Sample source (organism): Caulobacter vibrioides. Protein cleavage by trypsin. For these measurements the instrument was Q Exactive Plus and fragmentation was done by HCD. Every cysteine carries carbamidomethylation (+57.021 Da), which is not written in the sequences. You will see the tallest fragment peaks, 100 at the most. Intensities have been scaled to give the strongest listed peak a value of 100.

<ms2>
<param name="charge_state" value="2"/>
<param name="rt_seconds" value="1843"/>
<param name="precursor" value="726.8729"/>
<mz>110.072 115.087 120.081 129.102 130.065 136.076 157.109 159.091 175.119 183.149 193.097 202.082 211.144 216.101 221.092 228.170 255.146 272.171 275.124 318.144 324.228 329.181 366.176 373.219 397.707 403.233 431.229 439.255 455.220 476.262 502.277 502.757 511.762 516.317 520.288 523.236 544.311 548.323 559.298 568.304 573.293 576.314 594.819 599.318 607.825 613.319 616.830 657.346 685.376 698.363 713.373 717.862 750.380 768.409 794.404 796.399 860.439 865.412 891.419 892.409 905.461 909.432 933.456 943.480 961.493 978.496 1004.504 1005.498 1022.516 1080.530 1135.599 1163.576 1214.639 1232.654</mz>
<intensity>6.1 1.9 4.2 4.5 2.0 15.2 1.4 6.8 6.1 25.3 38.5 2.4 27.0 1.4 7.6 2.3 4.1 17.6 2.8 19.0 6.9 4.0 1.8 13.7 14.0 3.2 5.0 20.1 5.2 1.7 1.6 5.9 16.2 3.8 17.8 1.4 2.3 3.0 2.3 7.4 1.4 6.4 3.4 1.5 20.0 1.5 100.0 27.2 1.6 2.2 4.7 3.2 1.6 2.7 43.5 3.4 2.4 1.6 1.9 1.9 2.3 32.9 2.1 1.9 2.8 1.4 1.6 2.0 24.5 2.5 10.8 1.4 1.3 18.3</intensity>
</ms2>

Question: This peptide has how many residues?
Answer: 12 residues in total.

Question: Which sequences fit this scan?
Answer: GYPLLDHHFTPR - confident, 99%

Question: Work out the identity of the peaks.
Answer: 175.119 (y1), 272.171 (y2), 373.219 (y3), 520.288 (y4), 657.346 (y5), 794.404 (y6), 397.707 (y6++), 909.432 (y7), 455.220 (y7++), 1022.516 (y8), 511.762 (y8++), 1135.599 (y9), 568.304 (y9++), 1232.654 (y10), 616.830 (y10++), 698.363 (y11++), 221.092 (b2), 318.144 (b3), 431.229 (b4), 544.311 (b5), 796.399 (b7), 933.456 (b8), 1080.530 (b9), 157.109 (y1-H2O), 255.146 (y2-NH3), 502.277 (y4-H2O), 891.419 (y7-H2O), 892.409 (y7-NH3), 1004.504 (y8-H2O), 1005.498 (y8-NH3), 502.757 (y8-H2O++), 559.298 (y9-H2O++), 1214.639 (y10-H2O), 607.825 (y10-H2O++), 193.097 (a2), 403.233 (a4), 516.317 (a5), 905.461 (a8), 717.862 (p-H2O++), 183.149 (internal PL-CO), 211.144 (internal PL), 275.124 (internal HH), 324.228 (internal PLL), 366.176 (internal LDH), 439.255 (internal PLLD), 576.314 (internal PLLDH), 713.373 (internal PLLDHH), 110.072 (Imm-H), 120.081 (Imm-F), 136.076 (Imm-Y)